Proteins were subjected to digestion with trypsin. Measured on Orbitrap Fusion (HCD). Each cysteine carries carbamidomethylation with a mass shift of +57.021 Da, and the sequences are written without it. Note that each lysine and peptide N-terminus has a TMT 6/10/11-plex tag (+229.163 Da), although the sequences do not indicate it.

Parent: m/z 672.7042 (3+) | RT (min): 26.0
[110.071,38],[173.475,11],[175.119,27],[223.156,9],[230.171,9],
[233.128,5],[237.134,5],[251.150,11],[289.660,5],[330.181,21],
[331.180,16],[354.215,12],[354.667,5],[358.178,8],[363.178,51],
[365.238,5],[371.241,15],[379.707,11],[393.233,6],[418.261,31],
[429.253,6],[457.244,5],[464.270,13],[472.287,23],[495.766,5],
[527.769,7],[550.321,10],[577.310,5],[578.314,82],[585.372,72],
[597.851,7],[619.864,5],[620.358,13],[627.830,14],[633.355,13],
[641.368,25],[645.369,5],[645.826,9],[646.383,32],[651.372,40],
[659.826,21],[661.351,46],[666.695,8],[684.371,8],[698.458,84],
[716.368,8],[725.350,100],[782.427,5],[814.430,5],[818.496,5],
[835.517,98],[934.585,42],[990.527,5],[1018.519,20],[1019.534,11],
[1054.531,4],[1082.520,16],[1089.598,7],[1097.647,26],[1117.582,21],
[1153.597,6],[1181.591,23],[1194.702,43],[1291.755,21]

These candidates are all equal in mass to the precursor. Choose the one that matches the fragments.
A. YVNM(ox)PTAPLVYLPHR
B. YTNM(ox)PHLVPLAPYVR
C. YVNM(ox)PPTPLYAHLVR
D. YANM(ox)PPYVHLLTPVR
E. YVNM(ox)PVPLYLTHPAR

The answer is D, YANM(ox)PPYVHLLTPVR. Matched b and y ions stand at 2 for A, 2 for B, 2 for C, 21 for D and 2 for E.

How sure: 99%
Peak labels: {"175.119": "y1", "371.241": "y3", "472.287": "y4", "585.372": "y5", "698.458": "y6", "835.517": "y7", "418.261": "y7++", "934.585": "y8", "1097.647": "y9", "1194.702": "y10", "597.851": "y10++", "1291.755": "y11", "646.383": "y11++", "393.233": "b1", "464.270": "b2", "578.314": "b3", "725.350": "b4", "1082.520": "b7", "1181.591": "b8", "659.826": "b9++", "716.368": "b10++", "354.215": "y3-NH3", "818.496": "y7-NH3", "661.351": "b4-CH4SO", "1018.519": "b7-CH4SO", "1117.582": "b8-CH4SO", "814.430": "b12-H2O++", "365.238": "a1", "550.321": "a3", "1054.531": "a7", "1153.597": "a8", "651.372": "p-CH4SO+++", "666.695": "p-H2O+++", "223.156": "int(HL-CO)", "237.134": "int(VH)", "251.150": "int(HL)", "358.178": "int(PPY)", "457.244": "int(PPYV)", "110.071": "imm H", "230.171": "whole tag"}